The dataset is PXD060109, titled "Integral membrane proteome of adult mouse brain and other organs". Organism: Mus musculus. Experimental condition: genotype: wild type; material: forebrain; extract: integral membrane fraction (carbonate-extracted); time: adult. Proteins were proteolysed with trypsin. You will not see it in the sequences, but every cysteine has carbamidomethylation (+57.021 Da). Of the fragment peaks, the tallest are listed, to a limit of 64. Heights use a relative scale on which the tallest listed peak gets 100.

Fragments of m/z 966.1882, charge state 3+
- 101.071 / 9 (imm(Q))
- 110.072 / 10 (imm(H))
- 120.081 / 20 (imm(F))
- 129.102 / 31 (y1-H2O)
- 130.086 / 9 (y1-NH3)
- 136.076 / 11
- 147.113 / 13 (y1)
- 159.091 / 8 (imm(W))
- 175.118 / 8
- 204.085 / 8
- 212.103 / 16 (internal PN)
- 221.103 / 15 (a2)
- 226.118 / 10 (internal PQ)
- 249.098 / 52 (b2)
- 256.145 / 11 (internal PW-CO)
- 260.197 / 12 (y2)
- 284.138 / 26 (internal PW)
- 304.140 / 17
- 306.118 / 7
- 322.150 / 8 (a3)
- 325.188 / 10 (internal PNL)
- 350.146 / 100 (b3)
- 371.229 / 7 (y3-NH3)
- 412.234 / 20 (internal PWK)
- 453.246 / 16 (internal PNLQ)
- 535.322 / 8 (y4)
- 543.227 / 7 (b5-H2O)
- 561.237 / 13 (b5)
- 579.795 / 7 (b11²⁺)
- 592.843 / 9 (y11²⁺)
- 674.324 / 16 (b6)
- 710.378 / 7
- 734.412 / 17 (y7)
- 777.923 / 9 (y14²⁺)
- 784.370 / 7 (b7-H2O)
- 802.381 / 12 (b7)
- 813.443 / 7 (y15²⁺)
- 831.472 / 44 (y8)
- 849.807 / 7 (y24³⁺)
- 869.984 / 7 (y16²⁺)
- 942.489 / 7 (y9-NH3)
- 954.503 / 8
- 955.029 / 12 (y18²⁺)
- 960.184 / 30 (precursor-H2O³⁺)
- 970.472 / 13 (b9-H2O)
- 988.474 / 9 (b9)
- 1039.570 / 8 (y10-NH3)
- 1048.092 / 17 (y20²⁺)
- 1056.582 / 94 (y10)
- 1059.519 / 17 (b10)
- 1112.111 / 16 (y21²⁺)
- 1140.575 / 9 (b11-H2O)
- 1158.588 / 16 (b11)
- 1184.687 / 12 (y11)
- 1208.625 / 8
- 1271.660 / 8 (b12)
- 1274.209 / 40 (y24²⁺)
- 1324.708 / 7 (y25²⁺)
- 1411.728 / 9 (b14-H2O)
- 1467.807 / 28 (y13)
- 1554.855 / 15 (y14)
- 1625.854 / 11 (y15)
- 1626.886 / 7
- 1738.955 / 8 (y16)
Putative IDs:
#1 (-17.03)-QHTPNLQSVAVLASPWKPQPAGAFQLK - very strong
Elemental formula: C134H206N36O36 | Intensity explained: 92% | Cleavages seen: 18 of 26 | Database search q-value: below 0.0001 | Measured neutral mass: 2895.543 Da | Order not fixed by the main ion series: Q1-H2, P4-N5, S8-V9, P15-W16, P18-Q19, A21-A23, F24-Q25